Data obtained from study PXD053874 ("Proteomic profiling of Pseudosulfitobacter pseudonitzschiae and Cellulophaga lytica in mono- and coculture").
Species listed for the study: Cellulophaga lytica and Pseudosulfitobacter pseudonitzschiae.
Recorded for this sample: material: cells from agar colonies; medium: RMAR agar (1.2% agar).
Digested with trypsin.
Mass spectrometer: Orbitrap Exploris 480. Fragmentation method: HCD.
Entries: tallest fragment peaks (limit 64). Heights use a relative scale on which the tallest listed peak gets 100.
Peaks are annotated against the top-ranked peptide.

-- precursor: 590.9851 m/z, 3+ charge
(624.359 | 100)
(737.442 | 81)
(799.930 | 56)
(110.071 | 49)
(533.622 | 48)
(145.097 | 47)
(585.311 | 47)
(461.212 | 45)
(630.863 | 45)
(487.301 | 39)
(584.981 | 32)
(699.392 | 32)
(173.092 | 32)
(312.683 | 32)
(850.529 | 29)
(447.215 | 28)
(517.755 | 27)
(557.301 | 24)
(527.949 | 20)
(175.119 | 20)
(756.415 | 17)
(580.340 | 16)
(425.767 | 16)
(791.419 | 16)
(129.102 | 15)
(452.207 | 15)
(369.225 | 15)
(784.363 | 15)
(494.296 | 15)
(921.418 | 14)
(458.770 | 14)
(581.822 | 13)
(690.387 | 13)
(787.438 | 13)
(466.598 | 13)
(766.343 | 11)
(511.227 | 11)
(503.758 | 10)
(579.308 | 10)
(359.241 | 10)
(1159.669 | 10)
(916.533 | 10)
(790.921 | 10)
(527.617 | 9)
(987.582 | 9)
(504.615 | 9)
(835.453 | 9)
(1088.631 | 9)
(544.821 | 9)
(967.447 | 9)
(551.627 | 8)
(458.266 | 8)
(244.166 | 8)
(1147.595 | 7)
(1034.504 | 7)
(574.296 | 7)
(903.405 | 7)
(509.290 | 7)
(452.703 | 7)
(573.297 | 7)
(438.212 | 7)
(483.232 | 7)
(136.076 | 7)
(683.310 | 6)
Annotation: 175.119 y1 +R | 359.241 y3 +AL | 487.301 y4 +Q | 624.359 y5 +H | 312.683 y5(2+) | 737.442 y6 +L | 369.225 y6(2+) | 850.529 y7 +L | 425.767 y7(2+) | 987.582 y8 +H | 494.296 y8(2+) | 1088.631 y9 +T | 544.821 y9(2+) | 1159.669 y10 +A | 580.340 y10(2+) | 630.863 y11(2+) +T | 699.392 y12(2+) +H | 756.415 y13(2+) +N | 504.615 y13(3+) | 799.930 y14(2+) +S | 533.622 y14(3+) | 835.453 y15(2+) +A | 557.301 y15(3+) | 173.092 b2 +TA | 511.227 b5 +SNH | 683.310 b7 +TA | 784.363 b8 +T | 921.418 b9 +H | 461.212 b9(2+) | 1034.504 b10 +L | 517.755 b10(2+) | 1147.595 b11 +L | 574.296 b11(2+) | 690.387 y12-H2O(2+) | 790.921 y14-H2O(2+) | 791.419 y14-NH3(2+) | 766.343 b8-H2O | 903.405 b9-H2O | 452.207 b9-H2O(2+) | 452.703 b9-NH3(2+) | 145.097 a2 | 483.232 a5 | 584.981 parent-H2O(3+) | 585.311 parent-NH3(3+) | 110.071 immonium H
Suggested sequence: TASNHTATHLLHQALR
Assignment confidence: 99%
Modifications: none
Elemental formula: C75H123N27O23
Calculated mass: 1769.9285 Da
Bonds covered: 14 of 15
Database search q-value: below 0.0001
Protein match: Alanine--tRNA ligase (alaS, F0RBR1)
Protein positions: 559-574
Measured neutral mass: 1769.933 Da
Order not shown by the fragments: A14-L15